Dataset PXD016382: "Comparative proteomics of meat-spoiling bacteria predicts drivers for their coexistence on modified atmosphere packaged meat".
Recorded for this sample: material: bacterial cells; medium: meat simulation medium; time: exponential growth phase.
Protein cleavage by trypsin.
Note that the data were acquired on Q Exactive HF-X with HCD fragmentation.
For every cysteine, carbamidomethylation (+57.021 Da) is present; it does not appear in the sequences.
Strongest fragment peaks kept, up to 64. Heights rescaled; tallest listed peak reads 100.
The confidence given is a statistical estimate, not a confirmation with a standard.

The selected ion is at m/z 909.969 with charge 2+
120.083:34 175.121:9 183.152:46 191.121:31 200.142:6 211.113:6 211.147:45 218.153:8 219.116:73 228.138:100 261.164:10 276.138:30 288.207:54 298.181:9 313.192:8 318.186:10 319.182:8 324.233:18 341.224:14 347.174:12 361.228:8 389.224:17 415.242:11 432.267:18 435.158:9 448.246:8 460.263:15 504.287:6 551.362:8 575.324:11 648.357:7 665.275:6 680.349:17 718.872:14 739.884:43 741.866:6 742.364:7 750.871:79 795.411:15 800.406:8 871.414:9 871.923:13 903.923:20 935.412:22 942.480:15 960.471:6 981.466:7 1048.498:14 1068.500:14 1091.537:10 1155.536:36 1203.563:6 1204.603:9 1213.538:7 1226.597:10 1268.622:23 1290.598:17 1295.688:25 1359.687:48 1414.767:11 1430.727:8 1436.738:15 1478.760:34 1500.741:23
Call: AFVPLSNM[+15.9949]FGYATDLR picked at isotope +1
Match confidence: 90%
Alternative assignments: none in contention
Mods: oxidation on M8 | Bonds covered: 11 of 15 | Precursor neutral mass: 1817.923 Da (M+1 peak) | Order taken from the database: A1-F2, N7-M8, G10-Y11, T13-D14
Peak annotations: immonium F (120.083), y1 (175.121), a2 (191.121), b2 (219.116), y2 (288.207), internal PLS (298.181), b3 (318.186), b4 (415.242), y4 (504.287), y5 (575.324), y13-CH4SO++ (718.872), y13-H2O++ (741.866), y13-NH3++ (742.364), y13++ (750.871), y7 (795.411), y14++ (800.406), y8 (942.480), y10 (1203.563), y11-CH4SO (1226.597), y11 (1290.598), y13-CH4SO (1436.738), y13 (1500.741)
Another precursor seems to contribute: LNIPIISSAM[+15.9949]DTVTEAK [z=2] - y2 (218.153), b2 (228.138), b3 (341.224), y4 (448.246), b5 (551.362), y9 (981.466), y10 (1068.500), y11 (1155.536), y12 (1268.622), y14 (1478.760)